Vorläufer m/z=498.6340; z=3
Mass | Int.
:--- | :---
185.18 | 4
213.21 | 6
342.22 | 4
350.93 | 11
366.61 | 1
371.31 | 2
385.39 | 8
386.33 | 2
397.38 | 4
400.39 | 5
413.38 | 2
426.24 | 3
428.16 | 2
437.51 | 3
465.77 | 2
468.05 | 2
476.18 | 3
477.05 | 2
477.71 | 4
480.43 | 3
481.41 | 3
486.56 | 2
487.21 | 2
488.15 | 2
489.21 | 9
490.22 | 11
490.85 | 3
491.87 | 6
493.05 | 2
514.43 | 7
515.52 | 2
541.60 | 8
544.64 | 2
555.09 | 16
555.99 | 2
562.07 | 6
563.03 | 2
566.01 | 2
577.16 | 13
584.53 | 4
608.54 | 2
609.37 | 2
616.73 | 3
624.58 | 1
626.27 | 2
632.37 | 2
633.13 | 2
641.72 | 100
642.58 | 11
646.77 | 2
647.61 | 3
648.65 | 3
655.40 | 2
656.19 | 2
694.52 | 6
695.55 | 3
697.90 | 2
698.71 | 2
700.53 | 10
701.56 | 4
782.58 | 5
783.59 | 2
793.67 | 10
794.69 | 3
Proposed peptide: VIEAMVPLLKPGAR
Reliability: 95%
PTMs: none
Elemental formula: C68H120N18O17S
Precursor error: +0.1 ppm
Bond coverage: 4 of 13
Neutral mass: 1492.880 Da
Stretches of unproven order: V1-I2, M5-K10, P11-R14
Explained peaks: 213.21 b2, 342.22 b3, 400.39 y4, 413.38 b4, 541.60 y10++, 577.16 y11++, 641.72 y12++ or y6

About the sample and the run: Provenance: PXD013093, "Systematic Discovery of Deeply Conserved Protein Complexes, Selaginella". Sample source (organism): Selaginella moellendorffii. Conditions of this sample: run type: fraction series; material: green tissue; extract: native protein extract, size exclusion chromatography; fraction: SEC fraction 26. Peptides were produced with trypsin as the protease. Instrument of acquisition: Orbitrap Fusion Lumos. Fragments were measured at unit resolution, so match them within 0.5 m/z.